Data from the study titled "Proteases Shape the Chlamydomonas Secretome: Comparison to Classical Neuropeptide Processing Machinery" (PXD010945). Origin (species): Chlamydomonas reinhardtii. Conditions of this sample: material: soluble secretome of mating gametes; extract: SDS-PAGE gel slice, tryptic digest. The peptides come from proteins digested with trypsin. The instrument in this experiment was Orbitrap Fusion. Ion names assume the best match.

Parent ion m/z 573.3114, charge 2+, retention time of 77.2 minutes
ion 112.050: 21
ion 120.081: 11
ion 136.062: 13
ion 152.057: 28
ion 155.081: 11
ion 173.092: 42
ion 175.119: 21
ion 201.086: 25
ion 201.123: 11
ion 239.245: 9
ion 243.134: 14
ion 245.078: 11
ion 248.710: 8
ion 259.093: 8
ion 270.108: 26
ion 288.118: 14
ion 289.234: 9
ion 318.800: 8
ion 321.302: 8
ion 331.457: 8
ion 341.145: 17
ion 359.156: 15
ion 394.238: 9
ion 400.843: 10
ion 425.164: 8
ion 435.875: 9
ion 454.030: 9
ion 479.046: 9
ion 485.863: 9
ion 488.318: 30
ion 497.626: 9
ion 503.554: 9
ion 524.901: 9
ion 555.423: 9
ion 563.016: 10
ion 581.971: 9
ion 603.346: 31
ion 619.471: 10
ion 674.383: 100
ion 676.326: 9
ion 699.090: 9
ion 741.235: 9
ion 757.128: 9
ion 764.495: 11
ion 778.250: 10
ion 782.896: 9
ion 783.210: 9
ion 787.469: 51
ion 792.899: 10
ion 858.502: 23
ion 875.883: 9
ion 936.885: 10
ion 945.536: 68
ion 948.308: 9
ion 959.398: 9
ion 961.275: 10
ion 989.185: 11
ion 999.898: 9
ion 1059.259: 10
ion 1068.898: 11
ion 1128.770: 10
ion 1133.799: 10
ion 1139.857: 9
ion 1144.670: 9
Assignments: y1 +R at 175.119; y4 +SLL at 488.318; y5 +D at 603.346; y6 +A at 674.383; y7 +I at 787.469; y7++ at 394.238; y8 +A at 858.502; y9 +S at 945.536; b2 +AE at 201.086; b3 +S at 288.118; b4 +A at 359.156; b3-H2O at 270.108; b4-H2O at 341.145; a2 at 173.092; internal SL at 201.123
Proposed sequence: AESAIADSLLR 99%
Monoisotopic mass: 1144.6088 Da | Precursor mass error: -0.5 ppm | Cleavages seen: 7 of 10 | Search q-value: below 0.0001 | Protein: Uncharacterized protein (CHLRE_11g475050v5, A0A2K3D898) | Residues: 730-740 | Residues the ladder does not order: A1-E2, S8-L10